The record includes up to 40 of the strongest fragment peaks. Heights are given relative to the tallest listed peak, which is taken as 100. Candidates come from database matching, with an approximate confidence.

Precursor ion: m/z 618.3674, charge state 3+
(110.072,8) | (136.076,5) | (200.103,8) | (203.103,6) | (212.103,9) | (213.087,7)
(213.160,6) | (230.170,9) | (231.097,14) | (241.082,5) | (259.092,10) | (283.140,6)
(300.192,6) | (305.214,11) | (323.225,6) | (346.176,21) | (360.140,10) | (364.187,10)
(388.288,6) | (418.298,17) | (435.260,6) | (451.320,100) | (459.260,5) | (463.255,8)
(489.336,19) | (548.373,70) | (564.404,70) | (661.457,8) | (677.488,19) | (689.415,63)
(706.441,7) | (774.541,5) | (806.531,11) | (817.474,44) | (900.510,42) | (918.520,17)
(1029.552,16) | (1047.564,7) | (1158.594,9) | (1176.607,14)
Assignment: [TMTpro]-LAEAQTEELLK[TMTpro] (99%)
PTMs: a TMTpro tag on the N-terminus and a TMTpro tag on K11
Formula: C70[13C]14H143N15[15N]4O26
Calculated mass: 1852.0803 Da
Precursor mass error: +0.1 ppm
Explained intensity: 72%
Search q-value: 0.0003
Protein match: Direct IAP-binding protein with low pI (DIABLO, A0A9F2MX15)
Taxon: Python bivittatus
Precursor neutral mass: 1852.080 Da
Residues whose order the peaks leave open: E3-A4
Interpreted peaks: y1+ at 451.320, y2+ at 564.404, y3+ at 677.488, y4+ at 806.531, b1+ at 418.298, b2+ at 489.336, b4+ at 689.415, b5+ at 817.474, b6+ at 918.520, b7+ at 1047.564, b8+ at 1176.607, b6-H2O+ at 900.510, b7-H2O+ at 1029.552, b8-H2O+ at 1158.594, internal-AQ at 200.103, internal-TE-CO at 203.103, internal-TE-H2O at 213.087, internal-TE at 231.097, internal-EE-H2O at 241.082, internal-EE at 259.092, internal-TEE at 360.140, cleaved tag at 305.214

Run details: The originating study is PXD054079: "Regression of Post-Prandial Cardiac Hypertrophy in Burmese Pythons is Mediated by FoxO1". Species of origin: Python bivittatus. Sample details: material: heart ventricle tissue; mixed: pooled feeding timepoints (TMT multiplex). The protein sample was treated with trypsin for digestion. Spectra were acquired on Q Exactive HF-X. The software merged each recognised isotope cluster into one peak at charge 1.